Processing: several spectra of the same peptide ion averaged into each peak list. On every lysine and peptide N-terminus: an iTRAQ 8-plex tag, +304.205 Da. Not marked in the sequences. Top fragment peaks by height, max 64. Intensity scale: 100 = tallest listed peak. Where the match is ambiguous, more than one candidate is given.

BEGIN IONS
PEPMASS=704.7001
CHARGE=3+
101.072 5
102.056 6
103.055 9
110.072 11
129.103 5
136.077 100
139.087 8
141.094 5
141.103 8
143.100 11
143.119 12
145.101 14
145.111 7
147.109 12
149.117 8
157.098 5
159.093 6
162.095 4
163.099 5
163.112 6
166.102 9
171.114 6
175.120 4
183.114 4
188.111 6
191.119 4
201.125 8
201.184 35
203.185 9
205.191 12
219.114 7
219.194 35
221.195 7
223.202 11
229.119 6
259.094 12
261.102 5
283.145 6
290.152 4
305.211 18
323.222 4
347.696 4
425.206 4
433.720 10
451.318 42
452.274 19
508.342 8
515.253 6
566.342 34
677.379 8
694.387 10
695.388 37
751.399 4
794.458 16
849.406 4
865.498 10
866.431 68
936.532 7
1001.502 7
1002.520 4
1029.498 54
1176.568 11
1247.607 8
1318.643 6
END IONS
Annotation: imm(Q) 101.072, imm(E) 102.056, imm(Y) 136.077, internal AV-28 143.119, internal AV 171.114, internal FA-28 191.119, internal VE-28 201.125, internal FA 219.114, internal VE 229.119, internal FAA 290.152, whole tag 305.211, y1 451.318, b1 452.274, y3-18 677.379, b3 694.387, y3 695.388, b4 751.399, y4 794.458, b5-17 849.406, y5 865.498, b5 866.431, y6 936.532, a6 1001.502, a6+i 1002.520, b6 1029.498, b7 1176.568, b8 1247.607, b9 1318.643
Proposed sequence: FNQGDYFAAVEDK 0.99
Intensity explained: 58%
Protein's organism: Escherichia coli

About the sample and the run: Sample source (organism): Escherichia coli. Precursor fragmentation: HCD.